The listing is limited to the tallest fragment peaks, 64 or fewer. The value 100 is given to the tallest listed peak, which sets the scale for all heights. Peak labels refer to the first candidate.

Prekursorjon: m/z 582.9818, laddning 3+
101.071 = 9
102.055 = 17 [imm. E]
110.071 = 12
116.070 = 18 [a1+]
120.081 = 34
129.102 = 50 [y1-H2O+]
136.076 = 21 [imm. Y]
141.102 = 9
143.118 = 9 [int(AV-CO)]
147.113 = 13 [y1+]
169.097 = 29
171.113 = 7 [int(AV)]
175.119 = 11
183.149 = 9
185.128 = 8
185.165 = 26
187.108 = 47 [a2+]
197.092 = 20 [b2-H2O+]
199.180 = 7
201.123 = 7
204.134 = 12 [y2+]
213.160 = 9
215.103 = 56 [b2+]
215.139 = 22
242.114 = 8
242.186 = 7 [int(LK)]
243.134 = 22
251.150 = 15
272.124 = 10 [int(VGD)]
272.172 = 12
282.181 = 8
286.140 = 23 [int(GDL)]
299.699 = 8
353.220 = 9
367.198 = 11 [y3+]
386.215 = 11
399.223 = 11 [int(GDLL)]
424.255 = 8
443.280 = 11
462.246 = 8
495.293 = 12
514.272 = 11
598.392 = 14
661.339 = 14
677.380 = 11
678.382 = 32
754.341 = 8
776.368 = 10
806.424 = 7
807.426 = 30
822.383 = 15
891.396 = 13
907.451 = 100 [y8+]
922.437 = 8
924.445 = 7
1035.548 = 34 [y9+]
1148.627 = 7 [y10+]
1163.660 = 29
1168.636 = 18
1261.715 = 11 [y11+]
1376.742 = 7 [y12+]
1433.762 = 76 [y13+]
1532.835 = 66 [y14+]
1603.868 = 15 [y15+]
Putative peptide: [+42.0106]-TAVGDLLKPLNSEYGK (prob. 75%)

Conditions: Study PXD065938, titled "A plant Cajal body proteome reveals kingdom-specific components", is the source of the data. The material is from Nicotiana benthamiana. Sample conditions: material: leaf nuclear fractions and isolated Cajal bodies; extract: fluorescence-activated sorted nuclei and particles, crosslink reversed; method: label-free, Orbitrap Exploris 480, top20 HCD; pooled peak list. Protease: trypsin. Processing: isotope clusters collapsed and converted to charge 1; other peaks left as measured.